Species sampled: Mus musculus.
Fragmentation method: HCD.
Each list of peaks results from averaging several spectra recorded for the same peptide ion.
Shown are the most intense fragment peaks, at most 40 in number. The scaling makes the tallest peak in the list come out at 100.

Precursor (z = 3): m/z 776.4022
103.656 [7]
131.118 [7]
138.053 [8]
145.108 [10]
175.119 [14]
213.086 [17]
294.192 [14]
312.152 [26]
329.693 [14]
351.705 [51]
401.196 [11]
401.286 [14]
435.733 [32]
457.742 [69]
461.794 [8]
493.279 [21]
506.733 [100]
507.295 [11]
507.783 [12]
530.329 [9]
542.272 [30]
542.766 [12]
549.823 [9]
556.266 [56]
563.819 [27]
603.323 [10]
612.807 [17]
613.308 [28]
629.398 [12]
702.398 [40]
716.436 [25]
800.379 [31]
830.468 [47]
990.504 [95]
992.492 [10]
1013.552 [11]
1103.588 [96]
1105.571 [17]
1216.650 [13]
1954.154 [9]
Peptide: [iTRAQ4plex]-K[iTRAQ4plex]TS[Phospho]DPDVILC[Carbamidomethyl]NSVELIR
Probability: 80%
Close rivals: [iTRAQ4plex]-K[iTRAQ4plex]T[Phospho]SDPDVILC[Carbamidomethyl]NSVELIR (20%)
From protein: Probable RNA polymerase II nuclear localization protein SLC7A6OS (Slc7a6os, Q7TPE5)
Fragment matches (top candidate):
175.12 y1+
401.29 y3+
530.33 y4+
629.40 y5+
716.44 y6+
830.47 y7+
990.50 y8+
1103.59 y9+
800.38 b4+
506.73 b6++
556.27 b7++
612.81 b8++
294.19 b3-H3PO4++
702.40 b4-H3PO4+
351.71 b4-H3PO4++
457.74 b6-H3PO4++
1013.55 b7-H3PO4+
563.82 b8-H3PO4++
213.09 internal DP
312.15 internal PDV
145.11 cleaved tag